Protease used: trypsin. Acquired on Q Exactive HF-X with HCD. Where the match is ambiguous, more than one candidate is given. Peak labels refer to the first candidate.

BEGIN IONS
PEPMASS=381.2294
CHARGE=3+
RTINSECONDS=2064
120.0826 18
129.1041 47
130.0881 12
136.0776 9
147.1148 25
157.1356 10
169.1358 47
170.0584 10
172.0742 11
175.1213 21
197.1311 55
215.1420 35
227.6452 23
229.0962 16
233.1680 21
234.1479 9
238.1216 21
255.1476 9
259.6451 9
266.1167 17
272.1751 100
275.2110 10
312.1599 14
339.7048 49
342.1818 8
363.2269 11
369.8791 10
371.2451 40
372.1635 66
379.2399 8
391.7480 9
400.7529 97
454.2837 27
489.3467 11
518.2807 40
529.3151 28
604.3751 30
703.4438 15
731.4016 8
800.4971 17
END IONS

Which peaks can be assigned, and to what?
y1-H2O 129.10, y1-NH3 130.09, y1 147.11, b2 172.07, b3 229.10, y2 275.21, int. PVD 312.16, b4 342.18, y7-H2O++ 391.75, y7++ 400.75, y4 489.35, y5 604.38, y6 703.44, y7 800.50

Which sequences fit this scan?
{"NGGIPVDTLKK": "99%"}

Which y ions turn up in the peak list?
y1, y2, y4, y5, y6 and y7.

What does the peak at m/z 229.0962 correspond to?
m/z 229.0962 = b3; the first 3 residues (NGG), charge 1+.

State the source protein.
DNA topoisomerase 4 subunit B (parE, A0AAW9K0Z8, Carnobacterium maltaromaticum), residues 149 to 159.